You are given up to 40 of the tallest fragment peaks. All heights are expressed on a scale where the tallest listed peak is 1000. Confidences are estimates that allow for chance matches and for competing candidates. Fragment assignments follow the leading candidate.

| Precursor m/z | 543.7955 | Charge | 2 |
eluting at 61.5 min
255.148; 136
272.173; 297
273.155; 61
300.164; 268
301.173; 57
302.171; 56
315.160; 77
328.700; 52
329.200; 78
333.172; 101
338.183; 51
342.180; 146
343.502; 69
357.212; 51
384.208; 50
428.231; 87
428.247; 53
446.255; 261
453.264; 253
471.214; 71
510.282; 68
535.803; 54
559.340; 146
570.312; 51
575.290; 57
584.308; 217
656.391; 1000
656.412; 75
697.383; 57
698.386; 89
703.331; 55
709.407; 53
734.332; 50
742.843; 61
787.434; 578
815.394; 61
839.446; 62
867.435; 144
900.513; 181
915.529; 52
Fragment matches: {"656.391": "y6", "787.434": "y7", "272.173": "a2", "446.255": "y4", "453.264": "int. PLLE", "900.513": "y8", "342.180": "int. LMP", "559.340": "y5", "333.172": "y3", "315.160": "y3-H2O", "428.247": "y4-H2O", "328.700": "y6++"}
Interpretation: WLMPLLEGK
Estimated probability: 99%
Mods: none
Theoretical neutral mass: 1085.5943 Da
Intensity explained: 58%
Cleavages seen: 6 of 8
Observed mass: 1085.576 Da
Order taken from the database: E7-K9

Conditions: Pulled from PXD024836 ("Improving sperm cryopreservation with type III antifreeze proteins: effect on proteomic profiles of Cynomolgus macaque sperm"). Proteins were cut into peptides with trypsin. The experiment used timsTOF Pro as its mass spectrometer.